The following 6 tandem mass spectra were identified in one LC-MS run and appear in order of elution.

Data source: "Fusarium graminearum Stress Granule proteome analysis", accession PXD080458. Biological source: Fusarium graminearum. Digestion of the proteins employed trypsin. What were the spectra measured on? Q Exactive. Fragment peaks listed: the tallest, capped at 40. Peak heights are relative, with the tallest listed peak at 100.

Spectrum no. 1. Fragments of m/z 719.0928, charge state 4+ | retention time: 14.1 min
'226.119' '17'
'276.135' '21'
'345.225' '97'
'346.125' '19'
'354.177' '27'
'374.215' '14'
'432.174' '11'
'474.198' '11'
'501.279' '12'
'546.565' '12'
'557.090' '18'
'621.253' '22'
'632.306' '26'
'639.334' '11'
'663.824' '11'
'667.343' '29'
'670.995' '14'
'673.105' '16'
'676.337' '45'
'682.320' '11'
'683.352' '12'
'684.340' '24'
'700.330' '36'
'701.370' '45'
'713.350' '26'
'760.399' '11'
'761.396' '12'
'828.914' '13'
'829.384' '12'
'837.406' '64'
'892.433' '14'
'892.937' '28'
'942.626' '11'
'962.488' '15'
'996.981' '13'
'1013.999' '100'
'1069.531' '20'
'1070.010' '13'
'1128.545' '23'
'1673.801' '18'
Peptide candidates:
  SVSTNETQPQQPNKENETTKEEQAR - 0.90
Marked peaks: 374.22 -> y3 | 632.31 -> y5 | 760.40 -> y6 | 962.49 -> y8 | 1673.80 -> y14 | 837.41 -> y14 2+ | 1014.00 -> y17 2+ | 676.34 -> y17 3+ | 1128.55 -> y19 2+ | 892.43 -> y15-H2O 2+ | 892.94 -> y15-NH3 2+ | 829.38 -> b8-H2O | 354.18 -> internal QPQ | 432.17 -> internal STNE

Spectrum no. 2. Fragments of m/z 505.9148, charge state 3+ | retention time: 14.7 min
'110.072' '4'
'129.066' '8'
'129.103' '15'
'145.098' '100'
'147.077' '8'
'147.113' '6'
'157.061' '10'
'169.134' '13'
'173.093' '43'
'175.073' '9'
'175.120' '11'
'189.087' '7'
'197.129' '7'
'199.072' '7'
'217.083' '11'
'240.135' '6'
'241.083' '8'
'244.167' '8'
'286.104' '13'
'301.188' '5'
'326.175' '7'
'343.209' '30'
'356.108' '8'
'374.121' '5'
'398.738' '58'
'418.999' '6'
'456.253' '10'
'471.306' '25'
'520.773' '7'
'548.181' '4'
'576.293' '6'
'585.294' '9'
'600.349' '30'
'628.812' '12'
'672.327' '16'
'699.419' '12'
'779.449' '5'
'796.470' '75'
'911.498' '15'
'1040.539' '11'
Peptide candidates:
  TASSEEDPVEKPAR - 0.99
Marked peaks: 175.12 -> y1 | 343.21 -> y3 | 471.31 -> y4 | 600.35 -> y5 | 699.42 -> y6 | 796.47 -> y7 | 398.74 -> y7 2+ | 911.50 -> y8 | 456.25 -> y8 2+ | 1040.54 -> y9 | 520.77 -> y9 2+ | 585.29 -> y10 2+ | 628.81 -> y11 2+ | 672.33 -> y12 2+ | 173.09 -> b2 | 779.45 -> y7-NH3 | 576.29 -> y10-H2O 2+ | 145.10 -> a2 | 147.08 -> internal SS-CO | 157.06 -> internal SS-H2O | 169.13 -> internal PV-CO | 175.07 -> internal SS | 189.09 -> internal SE-CO | 197.13 -> internal PV | 199.07 -> internal SE-H2O | 217.08 -> internal SE | 326.18 -> internal PVE | 356.11 -> internal EED-H2O | 374.12 -> internal EED

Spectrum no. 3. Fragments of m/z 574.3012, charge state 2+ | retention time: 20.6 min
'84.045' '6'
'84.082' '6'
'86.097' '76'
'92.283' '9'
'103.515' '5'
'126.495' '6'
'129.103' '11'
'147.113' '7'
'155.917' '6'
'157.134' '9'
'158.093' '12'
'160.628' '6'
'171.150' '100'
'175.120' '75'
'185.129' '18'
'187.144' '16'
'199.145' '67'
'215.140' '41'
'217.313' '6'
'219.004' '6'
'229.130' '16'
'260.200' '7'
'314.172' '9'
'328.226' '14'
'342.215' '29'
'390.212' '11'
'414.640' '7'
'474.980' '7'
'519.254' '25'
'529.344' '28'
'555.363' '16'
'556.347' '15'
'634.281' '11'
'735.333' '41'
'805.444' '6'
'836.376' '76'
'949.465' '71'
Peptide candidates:
  VVITTDESQR - 0.99
Marked peaks: 175.12 -> y1 | 390.21 -> y3 | 519.25 -> y4 | 634.28 -> y5 | 735.33 -> y6 | 836.38 -> y7 | 949.47 -> y8 | 199.15 -> b2 | 158.09 -> y1-NH3 | 171.15 -> a2 | 187.14 -> internal IT-CO | 215.14 -> internal IT | 84.05 -> immonium E-H2O | 86.10 -> immonium L/I

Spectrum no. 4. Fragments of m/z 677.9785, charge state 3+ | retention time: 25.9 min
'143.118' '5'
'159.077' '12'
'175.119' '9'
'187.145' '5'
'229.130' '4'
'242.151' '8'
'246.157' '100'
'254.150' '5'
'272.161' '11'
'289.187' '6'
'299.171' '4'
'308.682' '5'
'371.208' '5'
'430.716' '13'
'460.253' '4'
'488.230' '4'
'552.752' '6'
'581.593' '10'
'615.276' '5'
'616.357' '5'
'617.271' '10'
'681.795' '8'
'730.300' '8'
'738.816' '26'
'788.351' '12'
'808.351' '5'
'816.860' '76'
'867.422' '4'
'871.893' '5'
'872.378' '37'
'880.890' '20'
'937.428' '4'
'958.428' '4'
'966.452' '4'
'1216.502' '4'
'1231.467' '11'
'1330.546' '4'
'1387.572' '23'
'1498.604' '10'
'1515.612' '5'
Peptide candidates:
  TGLQGVNEEEDEDRVDAR - 0.99
Marked peaks: 175.12 -> y1 | 246.16 -> y2 | 460.25 -> y4 | 616.36 -> y5 | 308.68 -> y5 2+ | 430.72 -> y7 2+ | 488.23 -> y8 2+ | 552.75 -> y9 2+ | 617.27 -> y10 2+ | 681.80 -> y11 2+ | 738.82 -> y12 2+ | 788.35 -> y13 2+ | 816.86 -> y14 2+ | 880.89 -> y15 2+ | 937.43 -> y16 2+ | 159.08 -> b2 | 272.16 -> b3 | 229.13 -> y2-NH3 | 958.43 -> y8-NH3 | 1216.50 -> y10-NH3 | 730.30 -> y12-NH3 2+ | 808.35 -> y14-NH3 2+ | 871.89 -> y15-H2O 2+ | 872.38 -> y15-NH3 2+ | 254.15 -> b3-H2O | 242.15 -> internal LQ | 299.17 -> internal GLQ | 371.21 -> internal DRV

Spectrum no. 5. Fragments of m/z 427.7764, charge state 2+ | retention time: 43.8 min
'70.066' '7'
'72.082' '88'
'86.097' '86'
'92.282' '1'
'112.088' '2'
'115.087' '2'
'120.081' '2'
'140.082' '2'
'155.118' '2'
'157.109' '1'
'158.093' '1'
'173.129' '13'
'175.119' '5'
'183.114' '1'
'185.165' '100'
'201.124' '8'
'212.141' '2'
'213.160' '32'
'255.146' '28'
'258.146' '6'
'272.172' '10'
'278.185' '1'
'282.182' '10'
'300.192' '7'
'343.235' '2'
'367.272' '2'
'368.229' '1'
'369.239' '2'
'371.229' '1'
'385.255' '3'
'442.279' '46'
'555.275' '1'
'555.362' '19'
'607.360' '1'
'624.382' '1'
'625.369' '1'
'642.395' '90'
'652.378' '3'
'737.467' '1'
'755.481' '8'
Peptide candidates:
  VLSLGLPR - 0.99
Marked peaks: 175.12 -> y1 | 272.17 -> y2 | 385.26 -> y3 | 442.28 -> y4 | 555.36 -> y5 | 278.19 -> y5 2+ | 642.40 -> y6 | 755.48 -> y7 | 213.16 -> b2 | 300.19 -> b3 | 157.11 -> y1-H2O | 158.09 -> y1-NH3 | 255.15 -> y2-NH3 | 368.23 -> y3-NH3 | 624.38 -> y6-H2O | 625.37 -> y6-NH3 | 737.47 -> y7-H2O | 369.24 -> y7-H2O 2+ | 282.18 -> b3-H2O | 185.17 -> a2 | 173.13 -> internal LS-CO | 183.11 -> internal LS-H2O | 201.12 -> internal LS | 258.15 -> internal SLG | 371.23 -> internal LSLG | 70.07 -> immonium P | 72.08 -> immonium V | 86.10 -> immonium L/I | 112.09 -> immonium R-NH3

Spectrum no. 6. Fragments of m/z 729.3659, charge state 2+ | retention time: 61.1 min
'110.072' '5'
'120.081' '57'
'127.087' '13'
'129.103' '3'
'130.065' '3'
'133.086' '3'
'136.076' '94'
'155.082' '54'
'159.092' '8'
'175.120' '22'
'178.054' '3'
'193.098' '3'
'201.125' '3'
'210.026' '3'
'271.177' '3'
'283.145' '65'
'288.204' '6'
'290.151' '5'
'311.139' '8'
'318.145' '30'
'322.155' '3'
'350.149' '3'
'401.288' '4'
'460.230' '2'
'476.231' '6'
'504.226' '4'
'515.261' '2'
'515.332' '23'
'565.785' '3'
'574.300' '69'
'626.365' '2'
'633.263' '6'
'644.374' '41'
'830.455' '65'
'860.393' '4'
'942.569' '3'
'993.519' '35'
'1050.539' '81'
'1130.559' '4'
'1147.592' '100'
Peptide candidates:
  FYPGYWENLLR - 0.99
Marked peaks: 175.12 -> y1 | 288.20 -> y2 | 401.29 -> y3 | 515.33 -> y4 | 644.37 -> y5 | 830.46 -> y6 | 993.52 -> y7 | 1050.54 -> y8 | 1147.59 -> y9 | 574.30 -> y9 2+ | 311.14 -> b2 | 271.18 -> y2-NH3 | 626.37 -> y5-H2O | 1130.56 -> y9-NH3 | 565.79 -> y9-NH3 2+ | 283.15 -> a2 | 127.09 -> internal PG-CO | 155.08 -> internal PG | 318.15 -> internal YPG | 322.16 -> internal YW-CO | 350.15 -> internal YW | 504.23 -> internal PGYW | 120.08 -> immonium F | 136.08 -> immonium Y | 159.09 -> immonium W